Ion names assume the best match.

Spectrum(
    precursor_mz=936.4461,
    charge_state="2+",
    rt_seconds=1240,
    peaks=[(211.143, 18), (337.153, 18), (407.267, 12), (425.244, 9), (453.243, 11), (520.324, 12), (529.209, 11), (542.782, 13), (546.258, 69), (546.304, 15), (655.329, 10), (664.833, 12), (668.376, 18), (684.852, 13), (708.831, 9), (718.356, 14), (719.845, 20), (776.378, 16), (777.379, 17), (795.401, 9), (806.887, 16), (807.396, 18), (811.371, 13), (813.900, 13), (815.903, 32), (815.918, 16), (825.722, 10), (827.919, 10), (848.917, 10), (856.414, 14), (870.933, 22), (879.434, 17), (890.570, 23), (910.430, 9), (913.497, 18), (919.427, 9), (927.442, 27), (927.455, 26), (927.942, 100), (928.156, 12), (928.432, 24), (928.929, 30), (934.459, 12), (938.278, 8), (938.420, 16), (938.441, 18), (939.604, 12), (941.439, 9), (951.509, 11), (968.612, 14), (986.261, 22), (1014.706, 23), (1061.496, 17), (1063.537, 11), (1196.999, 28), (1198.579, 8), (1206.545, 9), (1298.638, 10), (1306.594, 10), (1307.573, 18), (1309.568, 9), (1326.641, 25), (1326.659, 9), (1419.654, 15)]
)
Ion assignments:
| m/z | ion |
|---|---|
| 453.243 | b4 |
| 546.258 | y5 |
| 776.378 | b13++ |
| 806.887 | y14-NH3++ |
| 811.371 | y7 |
| 870.933 | y15-H2O++ |
| 927.442 | prec-H2O++ |
| 927.942 | prec-NH3++ |
| 1198.579 | b10 |
| 1306.594 | y11 |
| 1326.641 | b11 |
| 1419.654 | y12 |
Assignment: [Acetyl]-AEPLLTEHQHQPQTSN, 90%
Precursor mass error: -1.8 ppm
Source protein: Protein HEXIM1 (Hexim1, Q8R409)
Organism: Mus musculus
Stretches of unproven order: A1-L4, T6-Q9, P12-Q13, T14-N16

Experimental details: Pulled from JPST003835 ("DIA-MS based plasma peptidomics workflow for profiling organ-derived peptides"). The sample derives from Mus musculus. The sample: material: liver; extract: endogenous peptide extract. These are peptides measured without any protease digest. Instrument for these spectra: timsTOF HT.